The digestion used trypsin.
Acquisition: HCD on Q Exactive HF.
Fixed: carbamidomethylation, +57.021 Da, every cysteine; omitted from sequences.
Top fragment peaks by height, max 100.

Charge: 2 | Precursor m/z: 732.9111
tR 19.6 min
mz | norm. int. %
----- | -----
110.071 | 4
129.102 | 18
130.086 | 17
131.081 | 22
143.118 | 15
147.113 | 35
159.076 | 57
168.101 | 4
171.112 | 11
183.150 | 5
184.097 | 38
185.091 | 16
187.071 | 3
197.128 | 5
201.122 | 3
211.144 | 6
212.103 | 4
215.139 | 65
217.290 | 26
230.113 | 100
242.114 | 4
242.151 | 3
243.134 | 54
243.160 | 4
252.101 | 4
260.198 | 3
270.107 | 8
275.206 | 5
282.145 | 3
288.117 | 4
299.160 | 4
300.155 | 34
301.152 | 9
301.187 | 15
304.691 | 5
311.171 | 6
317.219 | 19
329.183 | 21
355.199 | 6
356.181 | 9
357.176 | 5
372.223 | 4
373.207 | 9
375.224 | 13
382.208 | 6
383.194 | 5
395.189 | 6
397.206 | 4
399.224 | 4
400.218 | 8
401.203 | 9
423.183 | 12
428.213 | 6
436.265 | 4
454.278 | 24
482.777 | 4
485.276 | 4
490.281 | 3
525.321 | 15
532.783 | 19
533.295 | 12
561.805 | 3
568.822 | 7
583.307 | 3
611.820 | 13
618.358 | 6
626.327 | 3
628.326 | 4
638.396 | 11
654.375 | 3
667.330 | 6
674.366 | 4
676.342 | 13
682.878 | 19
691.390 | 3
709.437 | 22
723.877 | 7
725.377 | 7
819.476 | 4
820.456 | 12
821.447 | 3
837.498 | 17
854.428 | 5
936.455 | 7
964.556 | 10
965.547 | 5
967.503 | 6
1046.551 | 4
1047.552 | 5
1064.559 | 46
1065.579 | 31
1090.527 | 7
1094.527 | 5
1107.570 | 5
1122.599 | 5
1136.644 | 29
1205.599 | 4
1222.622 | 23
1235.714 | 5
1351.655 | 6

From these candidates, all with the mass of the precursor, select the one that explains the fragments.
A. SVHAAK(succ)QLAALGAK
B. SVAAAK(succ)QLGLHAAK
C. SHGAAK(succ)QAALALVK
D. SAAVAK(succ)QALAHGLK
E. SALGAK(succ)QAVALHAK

D.

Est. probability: 0.99
Peak annotations:
imm(H): 110.071
y1-H2O: 129.102
y1-NH3: 130.086
a2: 131.081
y1: 147.113
b2: 159.076
b3-H2O: 212.103
b3: 230.113
internal-AAV: 242.151
y2: 260.198
a4: 301.187
b4-H2O: 311.171
y3: 317.219
b4: 329.183
a5: 372.223
b5-H2O: 382.208
internal-VAK(succ): 399.224
b5: 400.218
internal-AK(succ)Q: 428.213
y4-H2O: 436.265
y4: 454.278
y5: 525.321
y10++: 568.822
y11++: 618.358
b6: 628.326
y6: 638.396
y7: 709.437
y8: 837.498
y10: 1136.644
y11: 1235.714